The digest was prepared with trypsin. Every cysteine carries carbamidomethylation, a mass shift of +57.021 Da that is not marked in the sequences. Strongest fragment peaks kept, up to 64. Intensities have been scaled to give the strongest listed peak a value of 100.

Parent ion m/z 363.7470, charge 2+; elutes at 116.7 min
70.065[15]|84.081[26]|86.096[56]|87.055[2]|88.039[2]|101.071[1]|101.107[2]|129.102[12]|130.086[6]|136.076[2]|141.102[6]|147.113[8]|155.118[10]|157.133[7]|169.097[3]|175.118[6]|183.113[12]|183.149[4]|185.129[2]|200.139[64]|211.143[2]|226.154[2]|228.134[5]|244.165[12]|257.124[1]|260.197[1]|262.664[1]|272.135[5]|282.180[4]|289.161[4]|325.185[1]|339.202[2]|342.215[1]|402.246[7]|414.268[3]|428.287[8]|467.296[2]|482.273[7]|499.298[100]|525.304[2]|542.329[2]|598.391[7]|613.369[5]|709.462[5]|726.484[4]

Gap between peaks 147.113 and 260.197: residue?
The residue mass of leucine or isoleucine (L/I) is 113.084, which matches the gap of 113.084.

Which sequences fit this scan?
KGLPALK (confidence 0.95)

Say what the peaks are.
y1	147.113
y2	260.197
y4	428.287
y6	598.391
b5	467.296
y1-H2O	129.102
y1-NH3	130.086
b2-NH3	169.097
b3-NH3	282.180
a1	101.107
precursor	726.484
internal GLPA	339.202
imm P	70.065
imm K-NH3	84.081
imm L/I	86.096

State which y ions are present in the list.
y1, y2, y4 and y6.